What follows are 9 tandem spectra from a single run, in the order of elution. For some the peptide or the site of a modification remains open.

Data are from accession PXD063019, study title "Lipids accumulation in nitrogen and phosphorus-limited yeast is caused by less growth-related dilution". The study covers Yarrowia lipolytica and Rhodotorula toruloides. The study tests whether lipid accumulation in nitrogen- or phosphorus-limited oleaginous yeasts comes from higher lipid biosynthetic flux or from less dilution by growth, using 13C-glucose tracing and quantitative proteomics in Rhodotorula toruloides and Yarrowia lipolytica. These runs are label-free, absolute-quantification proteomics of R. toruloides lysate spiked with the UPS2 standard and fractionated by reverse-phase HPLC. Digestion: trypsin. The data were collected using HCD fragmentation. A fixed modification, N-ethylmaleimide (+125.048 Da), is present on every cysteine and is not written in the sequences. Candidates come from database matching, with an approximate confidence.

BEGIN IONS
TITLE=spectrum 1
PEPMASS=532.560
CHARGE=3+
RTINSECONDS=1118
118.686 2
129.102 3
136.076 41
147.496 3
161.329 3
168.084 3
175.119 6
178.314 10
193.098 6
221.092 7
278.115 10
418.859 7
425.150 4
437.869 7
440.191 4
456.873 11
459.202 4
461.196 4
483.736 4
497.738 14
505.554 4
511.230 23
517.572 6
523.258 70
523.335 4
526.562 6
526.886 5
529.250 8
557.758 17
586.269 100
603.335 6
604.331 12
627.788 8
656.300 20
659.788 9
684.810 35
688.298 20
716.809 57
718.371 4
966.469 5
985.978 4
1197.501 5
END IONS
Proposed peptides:
* YGGM[Oxidation]GGGGYGGGRYDR - 0.90
Share of listed intensity explained: 67%; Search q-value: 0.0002; Precursor neutral mass: 1594.658 Da; Residues whose order the peaks leave open: G7-D15
What each peak is: 175.119 y1, 529.250 y10²⁺, 557.758 y11²⁺, 586.269 y12²⁺, 659.788 y13²⁺, 440.191 y13³⁺, 688.298 y14²⁺, 459.202 y14³⁺, 716.809 y15²⁺, 221.092 b2, 278.115 b3, 425.150 b4, 627.788 y13-CH4SO²⁺, 656.300 y14-CH4SO²⁺, 684.810 y15-CH4SO²⁺, 193.098 a2, 511.230 p-CH4SO³⁺, 526.562 p-H2O³⁺, 526.886 p-NH3³⁺, 136.076 Imm-Y

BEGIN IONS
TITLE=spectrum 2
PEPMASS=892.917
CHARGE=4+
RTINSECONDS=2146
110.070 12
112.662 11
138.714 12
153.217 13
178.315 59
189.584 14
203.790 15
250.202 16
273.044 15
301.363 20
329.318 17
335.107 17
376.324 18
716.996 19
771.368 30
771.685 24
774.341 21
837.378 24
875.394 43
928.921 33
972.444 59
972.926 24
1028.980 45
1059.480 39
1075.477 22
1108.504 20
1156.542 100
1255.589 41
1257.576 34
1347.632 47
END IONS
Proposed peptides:
* HTSSTLM[Oxidation]TPSPTPSALSSSPAHTSNPSASSSSSHTK - 0.60
Precursor neutral mass: 3567.639 Da
What each peak is: 928.921 y19²⁺, 1028.980 y21²⁺, 771.368 y24³⁺, 1255.589 y26²⁺, 1347.632 y28²⁺, 774.341 b7, 875.394 b8, 972.444 b9, 1059.480 b10, 1257.576 b12, 110.070 Imm-H

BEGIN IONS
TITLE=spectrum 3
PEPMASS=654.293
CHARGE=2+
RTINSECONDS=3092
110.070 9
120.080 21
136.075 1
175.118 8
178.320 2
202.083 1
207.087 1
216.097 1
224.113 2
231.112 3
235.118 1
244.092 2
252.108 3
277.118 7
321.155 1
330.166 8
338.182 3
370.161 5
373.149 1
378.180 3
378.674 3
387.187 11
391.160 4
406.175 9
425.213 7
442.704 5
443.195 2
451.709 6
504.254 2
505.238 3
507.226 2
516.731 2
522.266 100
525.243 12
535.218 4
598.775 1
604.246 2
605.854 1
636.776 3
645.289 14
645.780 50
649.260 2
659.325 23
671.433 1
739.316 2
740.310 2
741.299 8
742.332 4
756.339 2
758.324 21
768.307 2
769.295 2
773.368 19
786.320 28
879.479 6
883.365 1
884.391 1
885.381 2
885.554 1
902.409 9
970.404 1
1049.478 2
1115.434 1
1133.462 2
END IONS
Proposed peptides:
* [Gln->pyro-Glu]-QFFENHPSYR - 0.99
Share of listed intensity explained: 91%; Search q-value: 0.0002; Precursor neutral mass: 1306.571 Da; Residues whose order the peaks leave open: none
What each peak is: 175.118 y1, 338.182 y2, 425.213 y3, 522.266 y4, 659.325 y5, 330.166 y5²⁺, 773.368 y6, 387.187 y6²⁺, 902.409 y7, 451.709 y7²⁺, 1049.478 y8, 525.243 y8²⁺, 598.775 y9²⁺, 406.175 b3, 535.218 b4, 649.260 b5, 786.320 b6, 883.365 b7, 970.404 b8, 1133.462 b9, 321.155 y2-NH3, 504.254 y4-H2O, 505.238 y4-NH3, 756.339 y6-NH3, 378.674 y6-NH3²⁺, 885.381 y7-NH3, 442.704 y7-H2O²⁺, 443.195 y7-NH3²⁺, 516.731 y8-NH3²⁺, 768.307 b6-H2O, 769.295 b6-NH3, 231.112 a2, 378.180 a3, 507.226 a4, 758.324 a6, 645.289 p-H2O²⁺, 645.780 p-NH3²⁺, 216.097 int(EN-CO), 224.113 int(NH-CO), 235.118 int(HP), 244.092 int(EN), 252.108 int(NH), 277.118 int(FE), 373.149 int(FEN-H2O), 391.160 int(FEN), 110.070 Imm-H, 120.080 Imm-F, 136.075 Imm-Y

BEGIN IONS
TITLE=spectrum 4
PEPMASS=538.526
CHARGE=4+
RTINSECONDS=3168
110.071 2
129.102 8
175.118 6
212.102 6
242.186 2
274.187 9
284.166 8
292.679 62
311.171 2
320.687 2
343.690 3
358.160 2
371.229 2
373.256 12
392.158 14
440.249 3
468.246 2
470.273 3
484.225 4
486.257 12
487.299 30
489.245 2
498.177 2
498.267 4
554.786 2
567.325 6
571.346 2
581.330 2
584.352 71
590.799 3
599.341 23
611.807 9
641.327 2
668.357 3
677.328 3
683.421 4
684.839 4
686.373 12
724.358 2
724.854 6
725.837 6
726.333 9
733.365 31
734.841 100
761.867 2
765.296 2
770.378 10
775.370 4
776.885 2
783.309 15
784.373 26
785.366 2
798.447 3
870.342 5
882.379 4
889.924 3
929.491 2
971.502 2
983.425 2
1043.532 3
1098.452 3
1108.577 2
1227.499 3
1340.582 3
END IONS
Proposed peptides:
* KLEDLSPSTHNMDVPNVVR - 0.99
Share of listed intensity explained: 85%; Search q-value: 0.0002; Precursor neutral mass: 2150.075 Da; Residues whose order the peaks leave open: K1-L2
What each peak is: 175.118 y1, 274.187 y2, 373.256 y3, 487.299 y4, 584.352 y5, 292.679 y5²⁺, 683.421 y6, 798.447 y7, 929.491 y8, 1043.532 y9, 590.799 y10²⁺, 641.327 y11²⁺, 684.839 y12²⁺, 733.365 y13²⁺, 489.245 y13³⁺, 776.885 y14²⁺, 242.186 b2, 371.229 b3, 486.257 b4, 599.341 b5, 686.373 b6, 343.690 b6²⁺, 971.502 b9, 554.786 b10²⁺, 611.807 b11²⁺, 677.328 b12²⁺, 734.841 b13²⁺, 784.373 b14²⁺, 889.924 b16²⁺, 470.273 y4-NH3, 567.325 y5-NH3, 284.166 y5-NH3²⁺, 724.358 y13-H2O²⁺, 724.854 y13-NH3²⁺, 468.246 b4-H2O, 581.330 b5-H2O, 668.357 b6-H2O, 725.837 b13-H2O²⁺, 726.333 b13-NH3²⁺, 775.370 b14-H2O²⁺, 571.346 a5, 212.102 int(PN), 311.171 int(VPN), 358.160 int(LED), 498.177 int(HNMD), 110.071 Imm-H

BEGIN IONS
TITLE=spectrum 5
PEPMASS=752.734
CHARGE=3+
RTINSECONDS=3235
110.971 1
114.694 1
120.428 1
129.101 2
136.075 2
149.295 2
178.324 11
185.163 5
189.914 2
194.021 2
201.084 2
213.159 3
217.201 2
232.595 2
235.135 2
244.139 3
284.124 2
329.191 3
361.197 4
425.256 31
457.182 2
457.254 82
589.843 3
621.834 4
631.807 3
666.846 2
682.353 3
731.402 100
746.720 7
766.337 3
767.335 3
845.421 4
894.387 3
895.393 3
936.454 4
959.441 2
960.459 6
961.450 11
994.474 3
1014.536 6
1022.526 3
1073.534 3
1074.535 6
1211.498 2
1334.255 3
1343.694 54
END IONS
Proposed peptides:
* VIFATNRPDTLDPALM[Oxidation]RPGR - 0.60
Precursor neutral mass: 2255.180 Da
What each peak is: 329.191 y3, 457.254 y8²⁺, 621.834 y11²⁺, 1022.526 y18²⁺, 213.159 b2, 1014.536 b9, 1343.694 b12, 425.256 y8-CH4SO²⁺, 185.163 a2, 731.402 p-CH4SO³⁺, 284.124 int(DPA)

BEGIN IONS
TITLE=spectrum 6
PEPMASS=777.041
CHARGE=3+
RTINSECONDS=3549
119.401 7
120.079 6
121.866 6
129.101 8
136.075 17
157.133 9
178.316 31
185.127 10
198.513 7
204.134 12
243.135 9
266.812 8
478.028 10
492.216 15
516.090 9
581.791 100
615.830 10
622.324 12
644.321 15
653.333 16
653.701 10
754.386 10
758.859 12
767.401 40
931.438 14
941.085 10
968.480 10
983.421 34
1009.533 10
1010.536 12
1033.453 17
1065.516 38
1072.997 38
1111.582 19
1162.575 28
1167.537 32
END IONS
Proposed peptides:
* LAPPTHGESYNPPEEYLWTK - 0.60
Precursor neutral mass: 2328.101 Da
What each peak is: 968.480 y7, 1065.516 y8, 1162.575 y9, 581.791 y9²⁺, 1072.997 y18²⁺, 185.127 b2, 1167.537 b11, 129.101 y1-H2O, 157.133 a2, 136.075 Imm-Y

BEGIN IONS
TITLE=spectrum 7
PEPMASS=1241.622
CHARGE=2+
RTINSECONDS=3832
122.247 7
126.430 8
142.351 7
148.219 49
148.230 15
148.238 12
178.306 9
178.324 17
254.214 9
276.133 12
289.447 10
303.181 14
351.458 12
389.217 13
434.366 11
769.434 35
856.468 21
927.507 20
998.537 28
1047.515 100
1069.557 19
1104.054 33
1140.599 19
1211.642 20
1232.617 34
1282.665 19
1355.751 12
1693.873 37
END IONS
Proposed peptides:
* QFLPDTSPEGQAAAAAASPAQGLAGR - 0.90
Share of listed intensity explained: 70%; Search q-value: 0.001; Precursor neutral mass: 2481.229 Da; Residues whose order the peaks leave open: Q1-F2, P4-S7, P8-Q11, P19-L23, A24-R26
What each peak is: 303.181 y3, 769.434 y8, 856.468 y9, 927.507 y10, 998.537 y11, 1069.557 y12, 1140.599 y13, 1211.642 y14, 1282.665 y15, 1693.873 y19, 1047.515 y23²⁺, 1104.054 y24²⁺, 276.133 b2, 389.217 b3, 1232.617 p-H2O²⁺

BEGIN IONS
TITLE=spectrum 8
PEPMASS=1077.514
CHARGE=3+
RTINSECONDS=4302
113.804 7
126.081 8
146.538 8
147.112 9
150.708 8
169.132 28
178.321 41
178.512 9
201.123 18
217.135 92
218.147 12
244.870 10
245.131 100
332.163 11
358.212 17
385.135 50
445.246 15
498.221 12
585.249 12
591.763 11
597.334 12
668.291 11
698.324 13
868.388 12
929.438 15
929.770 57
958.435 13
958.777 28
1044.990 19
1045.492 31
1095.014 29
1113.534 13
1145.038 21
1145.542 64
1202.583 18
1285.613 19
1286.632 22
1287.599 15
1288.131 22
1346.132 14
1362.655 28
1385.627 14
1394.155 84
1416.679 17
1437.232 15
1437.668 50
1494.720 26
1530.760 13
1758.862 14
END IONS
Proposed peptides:
* IMISPDGDITVTNDGATIMGQM[Oxidation]QVEHEIAK - 0.85
Share of listed intensity explained: 41%; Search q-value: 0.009; Precursor neutral mass: 3229.520 Da; Residues whose order the peaks leave open: I1-M2, P5-D6, G7-I9, T10-V11, T12-D14, G15-I18, G20-E25, H26-I28
What each peak is: 147.112 y1, 218.147 y2, 597.334 y5, 1285.613 y11, 1416.679 y12, 1758.862 y16, 1044.990 y19²⁺, 1145.038 y21²⁺, 1287.599 y24²⁺, 245.131 b2, 358.212 b3, 445.246 b4, 201.123 y2-NH3, 217.135 a2, 332.163 int(MIS), 385.135 int(PDGD), 498.221 int(PDGDI), 1045.492 y19²⁺ 13C

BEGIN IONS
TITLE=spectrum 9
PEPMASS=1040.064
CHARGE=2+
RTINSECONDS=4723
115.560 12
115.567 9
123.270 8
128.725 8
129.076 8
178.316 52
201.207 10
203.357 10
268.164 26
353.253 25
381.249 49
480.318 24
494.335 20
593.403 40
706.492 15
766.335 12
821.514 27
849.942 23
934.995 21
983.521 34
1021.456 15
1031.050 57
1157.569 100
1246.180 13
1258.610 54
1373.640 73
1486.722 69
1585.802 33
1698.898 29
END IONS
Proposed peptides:
* LPGLLVIDTPGHESFTNLR - 0.99
Share of listed intensity explained: 82%; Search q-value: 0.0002; Precursor neutral mass: 2078.113 Da; Residues whose order the peaks leave open: P10-R19
What each peak is: 1157.569 y10, 1258.610 y11, 1373.640 y12, 1486.722 y13, 1585.802 y14, 1698.898 y15, 849.942 y15²⁺, 934.995 y17²⁺, 983.521 y18²⁺, 268.164 b3, 381.249 b4, 494.335 b5, 593.403 b6, 706.492 b7, 821.514 b8, 353.253 a4, 1031.050 p-H2O²⁺, 480.318 int(PGLLV)